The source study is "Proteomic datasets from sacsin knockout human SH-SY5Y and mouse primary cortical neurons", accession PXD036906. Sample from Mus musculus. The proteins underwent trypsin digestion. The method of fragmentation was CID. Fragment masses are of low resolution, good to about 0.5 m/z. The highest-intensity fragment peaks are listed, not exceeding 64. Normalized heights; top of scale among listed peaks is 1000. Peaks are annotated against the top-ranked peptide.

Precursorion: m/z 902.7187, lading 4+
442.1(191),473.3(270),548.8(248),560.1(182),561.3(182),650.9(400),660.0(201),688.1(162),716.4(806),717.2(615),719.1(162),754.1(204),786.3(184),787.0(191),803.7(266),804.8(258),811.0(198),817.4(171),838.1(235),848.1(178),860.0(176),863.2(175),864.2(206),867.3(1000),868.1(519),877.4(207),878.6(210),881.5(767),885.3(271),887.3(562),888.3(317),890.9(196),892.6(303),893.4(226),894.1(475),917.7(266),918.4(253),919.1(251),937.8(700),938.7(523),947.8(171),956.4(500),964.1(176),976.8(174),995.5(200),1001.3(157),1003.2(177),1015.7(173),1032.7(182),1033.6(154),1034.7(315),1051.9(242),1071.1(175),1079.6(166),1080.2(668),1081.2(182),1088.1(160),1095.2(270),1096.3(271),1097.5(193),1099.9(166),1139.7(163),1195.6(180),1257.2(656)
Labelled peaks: 442.1 is b2 | 867.3 is b14^2+ | 887.3 is y14^2+ | 937.8 is y15^2+ | 1080.2 is y18^2+
Putative peptide: (tmt)-LVPLQIQLTTLGNLTPPSTVFFC(cam)C(cam)DMQER (confidence 90%)
Explained intensity: 17%
Bond coverage: 4 of 28
Protein's organism: Mus musculus
Observed mass: 3606.846 Da